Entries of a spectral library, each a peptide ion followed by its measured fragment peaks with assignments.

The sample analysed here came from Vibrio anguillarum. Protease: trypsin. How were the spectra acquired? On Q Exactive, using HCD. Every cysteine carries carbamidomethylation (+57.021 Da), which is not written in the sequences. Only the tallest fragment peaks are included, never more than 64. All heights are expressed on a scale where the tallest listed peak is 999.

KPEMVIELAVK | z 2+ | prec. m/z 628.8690
101.108 / 139 = a1+
102.055 / 95 = E immonium
104.053 / 187 = M immonium
120.081 / 181
129.102 / 999 = y1-H2O+
130.086 / 524 = y1-NH3+
136.076 / 195
143.118 / 57
147.113 / 808 = y1+
165.139 / 54
175.119 / 250
185.165 / 326 = int VI-CO
199.108 / 212 = int PE-CO
206.100 / 51
208.145 / 53 = b2-H2O+
209.129 / 150 = b2-NH3+
213.160 / 124 = int VI
226.155 / 309 = b2+
227.103 / 402 = int PE
228.171 / 65 = y2-H2O+
243.134 / 74 = int IE
246.181 / 317 = y2+
251.121 / 146
265.118 / 76
293.113 / 91
295.142 / 91
314.171 / 52 = int ELA
317.219 / 150 = y3+
337.187 / 122 = b3-H2O+
355.198 / 50 = b3+
358.143 / 229 = int PEM
377.196 / 110
414.220 / 57 = b7++
429.217 / 65
430.302 / 134 = y4+
457.212 / 163 = int PEMV
473.245 / 52 = int EMVI
474.303 / 83
497.750 / 57
559.344 / 70 = y5+
564.821 / 177 = y10++
570.296 / 73 = int PEMVI
585.305 / 62 = b5+
589.277 / 86
619.863 / 129 = precursor-H2O++
620.359 / 148 = precursor-NH3++
657.366 / 54
672.430 / 124 = y6+
676.307 / 86
698.392 / 61 = b6+
699.338 / 95 = int PEMVIE
747.346 / 115
766.410 / 188
771.500 / 79 = y7+
827.433 / 153 = b7+
838.337 / 52
846.416 / 63
902.541 / 111 = y8+
908.486 / 66
937.410 / 70
940.517 / 71 = b8+
1011.554 / 113 = b9+
1031.583 / 102 = y9+
1128.635 / 122 = y10+
How sure: 99%

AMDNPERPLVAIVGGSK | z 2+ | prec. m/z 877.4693
126.401 / 15
127.087 / 353
129.066 / 16
129.098 / 47
129.102 / 999 = y1-H2O+
130.086 / 475 = y1-NH3+
132.949 / 17
133.043 / 23
134.611 / 17
136.076 / 123
139.575 / 15
140.582 / 16
141.102 / 20
142.800 / 17
147.113 / 597 = y1+
147.118 / 38
147.367 / 15
157.097 / 53 = int VG
157.134 / 36 = int AI-CO
167.082 / 24
170.773 / 19
171.998 / 18
175.090 / 194 = a2+
183.149 / 46 = int PL-CO
185.128 / 20 = int AI
185.165 / 26
198.123 / 25
199.108 / 37 = int PE-CO
202.083 / 43 = int GGS
203.085 / 123 = b2+
211.144 / 38 = int PL
211.427 / 21
213.088 / 21
213.450 / 20
216.134 / 110 = y2-H2O+
220.108 / 20
227.103 / 25 = int PE
234.145 / 255 = y2+
273.155 / 25 = y3-H2O+
281.996 / 22
291.166 / 194 = y3+
306.148 / 23
318.112 / 40 = b3+
320.378 / 24
325.659 / 23
325.799 / 25
348.188 / 381 = y4+
352.678 / 23
376.273 / 22
383.333 / 23
425.791 / 25
447.256 / 204 = y5+
476.831 / 25
497.152 / 27
560.344 / 32 = y6+
605.299 / 36
653.985 / 31
688.627 / 32
739.874 / 34
830.328 / 33
879.124 / 32
1306.709 / 32
1486.727 / 39
1656.302 / 33
How sure: 98%